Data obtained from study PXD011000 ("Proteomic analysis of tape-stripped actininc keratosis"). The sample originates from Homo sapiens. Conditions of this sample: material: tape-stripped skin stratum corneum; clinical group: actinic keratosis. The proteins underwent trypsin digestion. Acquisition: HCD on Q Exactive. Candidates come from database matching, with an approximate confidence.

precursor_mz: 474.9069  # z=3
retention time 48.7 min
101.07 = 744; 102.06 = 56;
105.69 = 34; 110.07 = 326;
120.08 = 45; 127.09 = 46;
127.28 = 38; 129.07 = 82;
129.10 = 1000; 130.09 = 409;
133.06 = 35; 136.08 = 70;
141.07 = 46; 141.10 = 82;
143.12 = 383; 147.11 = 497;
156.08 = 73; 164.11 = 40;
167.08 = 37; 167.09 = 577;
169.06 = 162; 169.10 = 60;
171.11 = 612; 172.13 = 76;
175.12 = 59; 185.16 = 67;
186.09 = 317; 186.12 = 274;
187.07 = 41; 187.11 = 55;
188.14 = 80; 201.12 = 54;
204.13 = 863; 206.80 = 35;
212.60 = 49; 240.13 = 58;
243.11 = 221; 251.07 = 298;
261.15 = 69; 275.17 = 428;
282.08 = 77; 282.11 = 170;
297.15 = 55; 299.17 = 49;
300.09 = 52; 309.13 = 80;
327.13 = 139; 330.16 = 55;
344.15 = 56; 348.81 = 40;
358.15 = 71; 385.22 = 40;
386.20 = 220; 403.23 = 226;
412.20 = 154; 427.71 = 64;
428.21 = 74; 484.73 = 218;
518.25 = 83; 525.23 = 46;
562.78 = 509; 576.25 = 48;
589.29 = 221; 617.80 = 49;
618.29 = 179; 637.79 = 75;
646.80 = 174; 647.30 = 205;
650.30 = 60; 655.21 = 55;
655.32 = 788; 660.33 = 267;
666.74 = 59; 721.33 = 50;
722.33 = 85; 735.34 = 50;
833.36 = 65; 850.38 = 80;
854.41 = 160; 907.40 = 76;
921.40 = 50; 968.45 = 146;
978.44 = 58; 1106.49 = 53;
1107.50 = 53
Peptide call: LGQGVNH(cam)AADQAGK [0.90]
Mods: carbamidomethylation on H7 | Elemental formula: C58H95N21O21 | Calculated monoisotopic mass: 1421.7011 Da | Precursor error: -1.6 ppm | Matched intensity: 71% | Cleavages seen: 12 of 13 | Species: Homo sapiens | Observed mass: 1421.699 Da | Residues the ladder does not order: G4-V5
Peak labels: 147.11 [y(1)]; 204.13 [y(2)]; 275.17 [y(3)]; 403.23 [y(4)]; 518.25 [y(5)]; 589.29 [y(6)]; 660.33 [y(7)]; 854.41 [y(8)]; 427.71 [y(8) 2+]; 968.45 [y(9)]; 484.73 [y(9) 2+]; 562.78 [y(11) 2+]; 655.32 [y(13) 2+]; 171.11 [b(2)]; 299.17 [b(3)]; 129.10 [y(1)-H2O]; 130.09 [y(1)-NH3]; 186.12 [y(2)-H2O]; 187.11 [y(2)-NH3]; 385.22 [y(4)-H2O]; 386.20 [y(4)-NH3]; 1107.50 [y(11)-NH3]; 617.80 [y(12)-H2O 2+]; 618.29 [y(12)-NH3 2+]; 646.80 [y(13)-NH3 2+]; 143.12 [a(2)]; 129.07 [internal AG]; 186.09 [internal GQ]; 187.07 [internal AD]; 243.11 [internal GQG]; 309.13 [internal NH(cam)]; 101.07 [immonium Q]; 110.07 [immonium H]; 647.30 [y(13)-NH3 2+ isotope]